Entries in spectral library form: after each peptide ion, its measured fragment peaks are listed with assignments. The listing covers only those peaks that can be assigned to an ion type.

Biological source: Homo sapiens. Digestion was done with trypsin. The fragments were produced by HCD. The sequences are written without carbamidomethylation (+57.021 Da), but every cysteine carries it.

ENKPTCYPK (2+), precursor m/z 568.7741
129.102 90 y1-H2O
130.086 6 y1-NH3
136.076 14 Imm-Y
147.113 12 y1
226.082 7 b2-H2O
226.118 51 b4-H2O++
226.155 14 y2-H2O
243.145 7 NK internal
244.165 53 y2
341.127 17 PTC-H2O internal
355.160 4 b3-NH3
359.138 27 PTC internal
383.182 6 y6++
407.228 14 y3
447.229 4 y7++
522.201 25 PTCY internal
559.768 9 precursor-H2O++
650.295 5 y5-H2O
668.307 15 y5
747.350 6 y6-H2O
765.359 100 y6
893.452 8 y7
Probability: 0.99